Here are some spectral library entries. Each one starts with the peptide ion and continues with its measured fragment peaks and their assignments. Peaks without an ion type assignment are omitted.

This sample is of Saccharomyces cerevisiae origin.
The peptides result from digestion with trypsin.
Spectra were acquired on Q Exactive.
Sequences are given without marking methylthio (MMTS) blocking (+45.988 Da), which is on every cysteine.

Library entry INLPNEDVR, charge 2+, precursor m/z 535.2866
84.045; 121 = imm(E-H2O)
86.097; 999 = imm(L/I)
87.056; 25 = imm(N)
102.055; 68 = imm(E)
175.119; 138 = y1
200.139; 137 = a2
211.107; 76 = b2-NH3
228.134; 498 = b2
274.187; 277 = y2
365.179; 72 = y6++
456.172; 34 = int(PNED)
632.299; 38 = y5
729.350; 567 = y6
842.437; 126 = y7
956.471; 36 = y8
ID confidence: confident